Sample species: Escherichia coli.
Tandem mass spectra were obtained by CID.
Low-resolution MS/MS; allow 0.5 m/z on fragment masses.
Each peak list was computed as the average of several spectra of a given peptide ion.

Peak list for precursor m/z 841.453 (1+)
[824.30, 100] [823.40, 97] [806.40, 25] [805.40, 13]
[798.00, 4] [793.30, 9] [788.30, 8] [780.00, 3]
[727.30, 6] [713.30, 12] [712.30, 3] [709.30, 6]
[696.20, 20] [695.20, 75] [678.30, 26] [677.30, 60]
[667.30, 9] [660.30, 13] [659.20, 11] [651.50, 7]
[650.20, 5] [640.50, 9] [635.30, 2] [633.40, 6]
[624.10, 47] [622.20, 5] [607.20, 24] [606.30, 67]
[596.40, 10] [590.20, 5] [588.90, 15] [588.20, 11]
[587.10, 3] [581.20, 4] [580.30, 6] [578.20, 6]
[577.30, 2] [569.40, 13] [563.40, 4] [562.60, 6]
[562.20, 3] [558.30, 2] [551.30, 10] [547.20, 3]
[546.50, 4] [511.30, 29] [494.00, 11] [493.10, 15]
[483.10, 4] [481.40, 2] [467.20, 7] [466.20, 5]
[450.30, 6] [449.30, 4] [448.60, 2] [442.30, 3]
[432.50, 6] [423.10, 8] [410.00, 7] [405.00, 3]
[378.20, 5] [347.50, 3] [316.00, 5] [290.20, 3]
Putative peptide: NSAHTLAK (prob. 0.99)
Modified residues: none
Chemical formula: C35H60N12O12
Monoisotopic mass: 840.4454 Da
Share of listed intensity explained: 51%
Backbone bonds with an ion: 4 of 7
Protein match: Uncharacterized protein YbiB (ybiB, P30177)
Residues: 179-186
Residues the ladder does not order: N1-S2, H4-T5, L6-A7
Matched peaks: 569.40 [y5], 640.50 [y6], 511.30 [b5], 695.20 [b7], 551.30 [y5-H2O], 493.10 [b5-H2O], 606.30 [b6-H2O], 677.30 [b7-H2O], 596.40 [a6], 667.30 [a7], 823.40 [p-H2O], 607.20 [b6-H2O 13C], 678.30 [b7-H2O 13C], 696.20 [b7 13C]